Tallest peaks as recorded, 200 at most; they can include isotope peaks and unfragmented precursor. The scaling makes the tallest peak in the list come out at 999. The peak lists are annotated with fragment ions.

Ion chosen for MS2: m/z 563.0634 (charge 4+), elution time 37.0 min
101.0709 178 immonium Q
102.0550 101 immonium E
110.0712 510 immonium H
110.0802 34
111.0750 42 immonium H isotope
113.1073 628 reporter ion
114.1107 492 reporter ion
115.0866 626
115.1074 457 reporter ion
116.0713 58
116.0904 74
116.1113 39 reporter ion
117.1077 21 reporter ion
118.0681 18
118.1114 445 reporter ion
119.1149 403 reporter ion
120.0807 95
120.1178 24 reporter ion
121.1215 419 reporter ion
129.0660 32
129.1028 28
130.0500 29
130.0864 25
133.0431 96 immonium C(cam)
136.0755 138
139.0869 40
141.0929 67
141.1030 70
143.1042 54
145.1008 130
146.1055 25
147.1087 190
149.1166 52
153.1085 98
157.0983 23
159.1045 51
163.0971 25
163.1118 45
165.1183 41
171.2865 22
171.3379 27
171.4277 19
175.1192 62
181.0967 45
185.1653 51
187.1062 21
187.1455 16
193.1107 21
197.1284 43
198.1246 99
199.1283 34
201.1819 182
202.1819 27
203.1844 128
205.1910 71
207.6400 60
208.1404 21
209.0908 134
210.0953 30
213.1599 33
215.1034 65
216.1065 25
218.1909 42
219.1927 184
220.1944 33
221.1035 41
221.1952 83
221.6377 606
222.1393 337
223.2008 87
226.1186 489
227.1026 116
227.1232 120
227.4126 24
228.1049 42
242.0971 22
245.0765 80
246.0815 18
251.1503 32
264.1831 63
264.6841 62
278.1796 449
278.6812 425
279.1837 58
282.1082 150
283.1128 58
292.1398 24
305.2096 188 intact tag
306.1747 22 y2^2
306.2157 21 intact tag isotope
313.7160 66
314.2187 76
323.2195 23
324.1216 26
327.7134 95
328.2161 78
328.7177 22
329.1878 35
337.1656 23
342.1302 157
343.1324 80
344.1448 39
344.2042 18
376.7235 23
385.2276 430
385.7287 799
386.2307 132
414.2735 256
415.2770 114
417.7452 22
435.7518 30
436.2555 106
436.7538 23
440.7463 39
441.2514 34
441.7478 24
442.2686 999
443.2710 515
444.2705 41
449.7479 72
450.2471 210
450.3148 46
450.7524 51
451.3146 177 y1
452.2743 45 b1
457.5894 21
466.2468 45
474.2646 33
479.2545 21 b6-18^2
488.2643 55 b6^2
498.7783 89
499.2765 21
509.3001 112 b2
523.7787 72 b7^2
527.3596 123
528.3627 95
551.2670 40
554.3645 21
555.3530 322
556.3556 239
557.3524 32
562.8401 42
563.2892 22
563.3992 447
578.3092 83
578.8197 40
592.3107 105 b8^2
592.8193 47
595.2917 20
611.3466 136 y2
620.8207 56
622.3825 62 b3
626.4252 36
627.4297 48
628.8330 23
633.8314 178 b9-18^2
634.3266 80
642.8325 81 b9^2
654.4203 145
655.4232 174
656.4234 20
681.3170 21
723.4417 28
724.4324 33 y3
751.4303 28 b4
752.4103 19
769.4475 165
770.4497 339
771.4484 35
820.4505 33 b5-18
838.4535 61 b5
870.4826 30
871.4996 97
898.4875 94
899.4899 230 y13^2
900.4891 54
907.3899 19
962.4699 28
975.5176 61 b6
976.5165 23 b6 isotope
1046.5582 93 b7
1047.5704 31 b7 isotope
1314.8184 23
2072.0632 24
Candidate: [iTRAQ8plex]-FGLESHAHTIQIC[Carbamidomethyl]K[iTRAQ8plex] - high, 99%
PTMs: an iTRAQ 8-plex tag on the N-terminus, carbamidomethylation on C13 and an iTRAQ 8-plex tag on K14; Error: -0.1 ppm; Share of listed intensity explained: 28%; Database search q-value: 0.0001; Precursor neutral mass: 2248.224 Da

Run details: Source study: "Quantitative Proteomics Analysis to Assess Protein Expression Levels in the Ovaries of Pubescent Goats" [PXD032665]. The sample derives from Capra hircus. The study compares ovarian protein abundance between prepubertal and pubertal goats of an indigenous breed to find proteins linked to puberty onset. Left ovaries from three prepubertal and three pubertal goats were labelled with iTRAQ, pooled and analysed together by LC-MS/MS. Recorded for this sample: strain: Anhui white goat; material: ovary; itraq mix: prepubertal and pubertal ovaries. Protease for the digest: trypsin. What were the spectra measured on? Q Exactive HF.